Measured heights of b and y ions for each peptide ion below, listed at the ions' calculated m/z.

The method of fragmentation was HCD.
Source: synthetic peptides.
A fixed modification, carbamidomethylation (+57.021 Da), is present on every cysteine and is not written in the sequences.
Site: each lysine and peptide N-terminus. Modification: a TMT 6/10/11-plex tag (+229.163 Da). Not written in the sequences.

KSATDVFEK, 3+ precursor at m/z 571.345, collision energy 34
294.2177	4	b1++
326.6970	1	y3++
337.7337	5	b2++
373.2523	10	b3++
376.2757	14	y1
423.7761	7	b4++
481.2896	100	b5++
505.3183	14	y2
530.8238	22	b6++
587.4281	1	b1
604.3580	10	b7++
652.3867	15	y3
668.8793	7	b8++
751.4551	15	y4
866.4821	2	y5
961.5718	3	b5
1060.6403	1	b6
1125.5989	1	y8

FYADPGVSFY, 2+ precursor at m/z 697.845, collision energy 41
182.0812	6	y1
329.1496	4	y2
377.2386	19	b1
540.3019	19	b2
611.3391	17	b3
726.3660	100	b4
823.4188	4	b5
880.4402	30	b6
979.5087	2	b7

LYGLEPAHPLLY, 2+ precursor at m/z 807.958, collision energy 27
295.1652	8	y2
343.2543	4	b1
505.3021	46	y4
506.3176	8	b2
555.3031	2	y10++
555.8109	45	b8++
563.3391	1	b3
604.3373	13	b9++
642.3610	4	y5
660.8793	75	b10++
676.4232	4	b4
717.4213	100	b11++
805.4657	27	b5
810.4509	8	y7
902.5185	2	b6
973.5556	23	b7
1109.5990	3	y10
1110.6145	48	b8
1272.6624	2	y11

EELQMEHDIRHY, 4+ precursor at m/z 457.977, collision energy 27
182.0812	5	y1
294.6663	24	y4++
319.1401	5	y2
359.2128	17	b1
420.7092	20	y6++
475.2412	6	y3
485.2305	15	y7++
488.2554	100	b2
550.7507	51	y8++
588.3253	15	y4
601.3395	36	b3
614.7800	20	y9++
621.2871	14	b8++
671.3221	2	y10++
703.3522	13	y5
729.3980	10	b4
755.8797	1	b10++
840.4111	8	y6
969.4537	4	y7
989.4811	3	b6

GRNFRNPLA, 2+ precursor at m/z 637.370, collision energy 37
203.1390	6	y2
287.1917	9	b1
300.1918	43	y3
352.7057	5	b4++
414.2347	12	y4
430.7563	67	b5++
443.2928	20	b2
487.7777	100	b6++
494.2778	7	y8++
536.3041	22	b7++
557.3357	12	b3
570.3358	87	y5
592.8461	45	b8++
704.4041	10	b4
717.4042	21	y6
831.4471	20	y7
860.5052	6	b5

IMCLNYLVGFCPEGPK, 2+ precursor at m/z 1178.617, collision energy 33
343.2543	48	b1
376.2757	13	y1
473.3285	53	y2
474.2948	26	b2
530.3500	99	y3
634.3254	34	b3
659.3926	5	y4
747.4095	27	b4
748.3945	7	y11++
756.4453	100	y5
861.4524	44	b5
916.4760	41	y6
1024.5157	51	b6
1063.5444	13	y7
1120.5658	83	y8
1137.5997	64	b7
1219.6343	32	y9
1236.6682	53	b8
1293.6897	14	b9
1332.7184	14	y10
1440.7581	12	b10
1495.7816	6	y11
1600.7887	9	b11
1609.8246	6	y12
1722.9087	2	y13
1826.8840	2	b13
1883.9055	2	b14

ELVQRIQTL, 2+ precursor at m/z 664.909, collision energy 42
132.1019	14	y1
233.1496	16	y2
359.2128	79	b1
361.2082	3	y3
428.2661	44	b5++
472.2969	88	b2
484.8082	4	b6++
548.8375	14	b7++
571.3653	100	b3
599.3613	6	b8++
630.3933	8	y5
699.4238	29	b4
758.4519	10	y6
855.5250	2	b5
857.5203	18	y7
968.6090	2	b6
970.6044	24	y8

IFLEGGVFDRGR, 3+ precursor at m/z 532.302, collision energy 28
175.1190	5	y1
194.6244	100	y3++
232.1404	7	y2
252.1379	2	y4++
325.6721	3	y5++
343.2543	11	b1
375.2063	1	y6++
388.2415	4	y3
403.7170	2	y7++
432.2278	76	y8++
490.3227	11	b2
496.7491	3	y9++
503.2685	2	y4
553.2911	4	y10++
603.4067	14	b3
626.8253	14	y11++
650.3369	4	y5
682.3822	3	b10++
710.8929	3	b11++
732.4493	24	b4
789.4708	3	b5
846.4922	11	b6
945.5607	3	b7
1207.6560	9	b9

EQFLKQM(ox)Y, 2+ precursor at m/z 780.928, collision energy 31
359.2128	58	b1
487.2714	42	b2
552.8445	58	b5++
616.8738	100	b6++
634.3398	42	b3
690.3915	25	b7++
747.4238	50	b4
814.4330	17	y4
927.5171	8	y5
1074.5856	17	y6
1104.6818	8	b5
1202.6440	8	y7

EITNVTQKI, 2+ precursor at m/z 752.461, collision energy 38
359.2128	100	b1
472.2969	47	b2
489.3598	30	y2
573.3445	25	b3
617.4184	22	y3
686.9136	34	b8++
687.3875	62	b4
718.4661	48	y4
786.4559	35	b5
817.5345	14	y5
887.5035	18	b6
931.5774	17	y6
1015.5621	14	b7
1032.6251	35	y7
1145.7091	17	y8

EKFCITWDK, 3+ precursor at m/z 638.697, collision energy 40
358.7390	15	b2++
359.2128	16	b1
376.2757	100	y1
432.2732	12	b3++
491.3027	39	y2
512.2885	69	b4++
568.8306	16	b5++
619.3544	21	b6++
677.3820	36	y3
716.4707	9	b2
769.9075	17	b8++
778.4297	52	y4
863.5391	7	b3
891.5137	12	y5
1023.5698	11	b4
1051.5444	10	y6
1136.6538	4	b5
1198.6128	7	y7
1237.7015	5	b6
1538.8077	3	b8

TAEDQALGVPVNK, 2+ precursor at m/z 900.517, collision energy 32
331.2179	10	b1
376.2757	13	y1
402.2550	7	b2
490.3187	17	y2
531.2976	11	b3
589.3871	2	y3
646.3245	37	b4
686.4398	100	y4
774.3831	15	b5
785.5082	6	y5
842.5297	21	y6
845.4202	21	b6
955.6138	10	y7
958.5043	18	b7
1015.5258	31	b8
1026.6509	6	y8
1114.5941	41	b9
1154.7095	9	y9
1269.7365	3	y10
1310.7153	3	b11
1398.7791	2	y11
1424.7583	2	b12
1469.8162	2	y12

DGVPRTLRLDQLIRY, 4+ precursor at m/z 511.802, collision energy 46
182.0812	5	y1
338.1823	15	y2
345.1971	42	b1
375.5628	13	b8+++
377.7241	11	b5++
402.2186	100	b2
413.2574	2	b9+++
428.2479	6	b6++
451.2664	21	y3
451.5998	74	b10+++
484.7899	7	b7++
494.2860	21	b11+++
501.2870	39	b3
515.3071	2	y12+++
531.9807	5	b12+++
538.8142	3	y8++
562.8405	2	b8++
564.3504	20	y4
567.3370	6	y14+++
569.6754	3	b13+++
595.3562	2	y9++
598.3398	5	b4
619.3826	2	b9++
645.8801	5	y10++
676.8960	6	b10++
692.4090	20	y5
740.9253	1	b11++
807.4359	4	y6
920.5200	3	y7

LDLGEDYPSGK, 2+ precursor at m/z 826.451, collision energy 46
343.2543	27	b1
376.2757	13	y1
433.2972	14	y2
458.2812	100	b2
520.3292	8	y3
571.3653	11	b3
617.3820	27	y4
628.3867	12	b4
757.4293	9	b5
780.4453	7	y5
872.4563	26	b6
1035.5197	1	b7